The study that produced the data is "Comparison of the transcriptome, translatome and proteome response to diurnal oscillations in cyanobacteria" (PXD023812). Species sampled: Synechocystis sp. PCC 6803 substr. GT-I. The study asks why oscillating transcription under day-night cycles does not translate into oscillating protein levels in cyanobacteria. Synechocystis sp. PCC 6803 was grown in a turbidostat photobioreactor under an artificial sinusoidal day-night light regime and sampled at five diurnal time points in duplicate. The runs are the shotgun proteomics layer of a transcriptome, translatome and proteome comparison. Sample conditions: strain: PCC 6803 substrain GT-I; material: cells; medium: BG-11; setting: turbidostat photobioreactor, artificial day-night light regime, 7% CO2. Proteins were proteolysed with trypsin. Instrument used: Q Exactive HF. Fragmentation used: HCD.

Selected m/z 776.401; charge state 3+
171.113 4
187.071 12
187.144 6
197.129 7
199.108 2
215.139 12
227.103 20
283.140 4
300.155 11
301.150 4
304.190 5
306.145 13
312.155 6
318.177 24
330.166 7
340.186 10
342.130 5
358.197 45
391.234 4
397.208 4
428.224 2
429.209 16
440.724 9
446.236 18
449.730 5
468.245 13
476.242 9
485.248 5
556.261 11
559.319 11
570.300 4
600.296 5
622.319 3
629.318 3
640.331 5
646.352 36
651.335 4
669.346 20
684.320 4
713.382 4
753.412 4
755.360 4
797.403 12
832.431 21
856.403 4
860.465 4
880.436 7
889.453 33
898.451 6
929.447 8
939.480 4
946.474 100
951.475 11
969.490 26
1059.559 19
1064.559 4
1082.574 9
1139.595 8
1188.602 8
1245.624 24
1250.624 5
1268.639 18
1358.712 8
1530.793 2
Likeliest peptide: LTDPEIQTALGELGGWSLQGNK
P(correct): 99%
Not ruled out: nothing close
Modified residues: none; Molecular formula: C102H163N27O35; Theoretical neutral mass: 2326.1805 Da; Explained intensity: 80%; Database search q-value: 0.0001; From protein: Putative pterin-4-alpha-carbinolamine dehydratase (ssl2296, P73790); Species: Synechocystis sp.; Measured neutral mass: 2326.181 Da
Peaks accounted for: 318.18 = y3 | 446.24 = y4 | 559.32 = y5 | 646.35 = y6 | 832.43 = y7 | 889.45 = y8 | 946.47 = y9 | 1059.56 = y10 | 1188.60 = y11 | 1245.62 = y12 | 1358.71 = y13 | 1530.79 = y15 | 215.14 = b2 | 330.17 = b3 | 556.26 = b5 | 669.35 = b6 | 797.40 = b7 | 898.45 = b8 | 969.49 = b9 | 1082.57 = b10 | 1139.60 = b11 | 1268.64 = b12 | 301.15 = y3-NH3 | 428.22 = y4-H2O | 429.21 = y4-NH3 | 929.45 = y9-NH3 | 197.13 = b2-H2O | 312.16 = b3-H2O | 651.34 = b6-H2O | 880.44 = b8-H2O | 951.48 = b9-H2O | 1064.56 = b10-H2O | 1250.62 = b12-H2O | 187.14 = a2 | 171.11 = internal-LG | 187.07 = internal-GE | 199.11 = internal-PE-CO | 227.10 = internal-PE | 300.16 = internal-LGE | 340.19 = internal-PEI | 342.13 = internal-DPE | 468.25 = internal-PEIQ | 640.33 = internal-PEIQTA